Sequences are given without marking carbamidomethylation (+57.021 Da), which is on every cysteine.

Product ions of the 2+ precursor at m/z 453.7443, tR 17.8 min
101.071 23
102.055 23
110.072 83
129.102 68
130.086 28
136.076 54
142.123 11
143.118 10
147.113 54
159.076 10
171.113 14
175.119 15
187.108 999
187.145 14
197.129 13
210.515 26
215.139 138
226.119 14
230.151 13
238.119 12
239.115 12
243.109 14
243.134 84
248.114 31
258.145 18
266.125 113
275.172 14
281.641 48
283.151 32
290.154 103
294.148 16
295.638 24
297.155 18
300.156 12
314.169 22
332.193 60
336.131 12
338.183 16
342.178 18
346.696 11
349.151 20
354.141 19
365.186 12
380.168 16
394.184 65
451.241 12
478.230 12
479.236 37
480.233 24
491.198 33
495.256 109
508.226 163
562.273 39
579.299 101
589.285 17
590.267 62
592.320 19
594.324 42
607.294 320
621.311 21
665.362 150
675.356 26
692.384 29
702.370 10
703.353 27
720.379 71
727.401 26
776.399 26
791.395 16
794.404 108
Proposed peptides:
#1 GAHQNVIPA (prob. 98%)
Elemental formula: C39H63N13O12
Theoretical neutral mass: 905.4719 Da
Error: +2.3 ppm
Backbone bonds with an ion: 5 of 8
Matched peaks:
mz,ion
187.108,y2+
266.125,b3+
394.184,b4+
508.226,b5+
607.294,b6+
720.379,b7+
248.114,b3-H2O+
491.198,b5-NH3+
589.285,b6-H2O+
590.267,b6-NH3+
295.638,b6-NH3++
702.370,b7-H2O+
703.353,b7-NH3+
101.071,a2+
480.233,a5+
579.299,a6+
692.384,a7+
243.109,int(QN)
342.178,int(QNV)
380.168,int(HQN)
479.236,int(HQNV)
110.072,immonium H

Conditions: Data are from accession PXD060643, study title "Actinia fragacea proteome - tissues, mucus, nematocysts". Sample: Actinia fragacea. Sample conditions: extract: SDT buffer protein extract, trypsin digest. Protease for the digest: trypsin. Peptides were fragmented with HCD and the spectra were recorded on Q Exactive HF.